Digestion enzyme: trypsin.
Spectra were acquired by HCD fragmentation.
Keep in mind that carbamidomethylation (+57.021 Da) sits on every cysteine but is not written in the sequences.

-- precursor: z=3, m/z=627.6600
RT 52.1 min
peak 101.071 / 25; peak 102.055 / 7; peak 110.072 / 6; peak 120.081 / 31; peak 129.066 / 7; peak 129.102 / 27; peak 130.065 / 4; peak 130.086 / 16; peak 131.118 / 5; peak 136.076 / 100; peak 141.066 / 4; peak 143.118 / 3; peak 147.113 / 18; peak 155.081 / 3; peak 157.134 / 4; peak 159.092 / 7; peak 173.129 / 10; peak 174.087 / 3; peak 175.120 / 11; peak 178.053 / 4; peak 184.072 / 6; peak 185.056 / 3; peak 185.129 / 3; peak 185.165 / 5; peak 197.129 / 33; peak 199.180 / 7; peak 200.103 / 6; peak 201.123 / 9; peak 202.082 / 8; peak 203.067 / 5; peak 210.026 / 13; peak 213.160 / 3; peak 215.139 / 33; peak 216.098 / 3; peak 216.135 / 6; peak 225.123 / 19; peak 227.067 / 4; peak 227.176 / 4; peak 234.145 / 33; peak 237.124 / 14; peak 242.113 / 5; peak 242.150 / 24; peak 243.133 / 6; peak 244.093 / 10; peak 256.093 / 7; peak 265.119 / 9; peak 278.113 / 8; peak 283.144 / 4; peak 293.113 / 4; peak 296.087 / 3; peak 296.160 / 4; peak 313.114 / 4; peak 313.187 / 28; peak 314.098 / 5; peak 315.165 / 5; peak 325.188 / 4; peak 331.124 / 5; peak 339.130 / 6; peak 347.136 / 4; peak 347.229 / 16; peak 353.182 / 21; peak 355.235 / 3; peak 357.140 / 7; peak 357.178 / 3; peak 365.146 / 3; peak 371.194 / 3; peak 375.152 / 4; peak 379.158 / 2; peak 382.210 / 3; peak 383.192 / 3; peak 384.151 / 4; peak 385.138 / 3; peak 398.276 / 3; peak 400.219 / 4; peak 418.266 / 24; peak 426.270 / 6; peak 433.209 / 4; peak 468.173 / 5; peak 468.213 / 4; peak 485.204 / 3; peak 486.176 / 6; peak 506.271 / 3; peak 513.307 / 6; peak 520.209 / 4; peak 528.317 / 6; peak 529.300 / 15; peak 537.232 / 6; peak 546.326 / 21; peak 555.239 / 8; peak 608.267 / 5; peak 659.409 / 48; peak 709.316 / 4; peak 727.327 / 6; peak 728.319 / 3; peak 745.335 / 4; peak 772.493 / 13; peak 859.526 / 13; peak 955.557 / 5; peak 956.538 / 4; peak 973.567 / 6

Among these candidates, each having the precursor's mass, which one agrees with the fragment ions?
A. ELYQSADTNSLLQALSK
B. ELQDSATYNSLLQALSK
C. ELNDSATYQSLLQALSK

B, peptide ELQDSATYNSLLQALSK. Ion matches (b and y): 10 for A, 12 for B and 10 for C.

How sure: very high
Peak labels: [(147.113, "y1"), (234.145, "y2"), (347.229, "y3"), (418.266, "y4"), (546.326, "y5"), (659.409, "y6"), (772.493, "y7"), (859.526, "y8"), (973.567, "y9"), (243.133, "b2"), (371.194, "b3"), (745.335, "b7"), (129.102, "y1-H2O"), (130.086, "y1-NH3"), (216.135, "y2-H2O"), (201.123, "y4-NH3²⁺"), (528.317, "y5-H2O"), (529.300, "y5-NH3"), (955.557, "y9-H2O"), (956.538, "y9-NH3"), (225.123, "b2-H2O"), (353.182, "b3-H2O"), (468.213, "b4-H2O"), (555.239, "b5-H2O"), (727.327, "b7-H2O"), (102.055, "a1"), (215.139, "a2"), (157.134, "int(AL-CO)"), (174.087, "int(NS-CO)"), (184.072, "int(NS-H2O)"), (185.056, "int(DS-H2O)"), (185.129, "int(AL)"), (199.180, "int(LL-CO)"), (200.103, "int(QA)"), (202.082, "int(NS)"), (203.067, "int(DS)"), (216.098, "int(QD-CO)"), (227.176, "int(LL)"), (237.124, "int(TY-CO)"), (242.150, "int(LQ)"), (244.093, "int(QD)"), (265.119, "int(TY)"), (278.113, "int(YN)"), (313.114, "int(QDS-H2O)"), (313.187, "int(LQA)"), (315.165, "int(NSL)"), (331.124, "int(QDS)"), (347.136, "int(YNS-H2O)"), (355.235, "int(LLQ)"), (357.178, "int(LQD)"), (365.146, "int(YNS)"), (375.152, "int(DSAT)"), (400.219, "int(QALS)"), (426.270, "int(LLQA)"), (101.071, "imm(Q)"), (136.076, "imm(Y)")]